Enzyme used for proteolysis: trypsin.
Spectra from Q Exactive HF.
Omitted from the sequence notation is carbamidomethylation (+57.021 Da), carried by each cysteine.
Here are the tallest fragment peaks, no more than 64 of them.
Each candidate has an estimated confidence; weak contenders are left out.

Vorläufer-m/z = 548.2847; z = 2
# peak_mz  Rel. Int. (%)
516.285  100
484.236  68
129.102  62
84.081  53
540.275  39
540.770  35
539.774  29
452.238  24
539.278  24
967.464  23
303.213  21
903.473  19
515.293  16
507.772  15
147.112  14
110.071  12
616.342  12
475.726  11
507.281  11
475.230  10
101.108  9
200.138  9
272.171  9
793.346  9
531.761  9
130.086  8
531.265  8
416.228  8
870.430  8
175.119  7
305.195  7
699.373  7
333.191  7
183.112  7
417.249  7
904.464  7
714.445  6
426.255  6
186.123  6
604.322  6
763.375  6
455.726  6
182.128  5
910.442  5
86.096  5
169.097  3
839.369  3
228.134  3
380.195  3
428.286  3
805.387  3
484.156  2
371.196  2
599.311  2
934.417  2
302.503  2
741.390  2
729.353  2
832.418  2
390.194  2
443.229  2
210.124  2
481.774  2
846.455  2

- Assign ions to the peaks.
  84.081 is immonium K-17, 101.108 is a1, 129.102 is y1-18, 130.086 is y1-17, 147.112 is y1, 169.097 is b2-17, 186.123 is b2, 303.213 is y2, 305.195 is a3, 333.191 is b3, 416.228 is b4-64, 452.238 is y8-64(2+), 455.726 is y7(2+), 475.230 is b8(2+), 475.726 is y8-17(2+), 484.236 is y8(2+), 515.293 is y4, 516.285 is precursor-64(2+), 539.278 is precursor-18(2+), 539.774 is precursor-17(2+), 540.275 is precursor-17(2+) isotope, 599.311 is y5-17, 616.342 is y5, 699.373 is y6-64, 729.353 is b7-64, 763.375 is y6, 793.346 is b7, 903.473 is y8-64, 910.442 is y7, 967.464 is y8

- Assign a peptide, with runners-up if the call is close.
  KGFM[Oxidation]TPDRK [confident]

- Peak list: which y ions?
  y1, y2, y4, y5, y6, y7 and y8.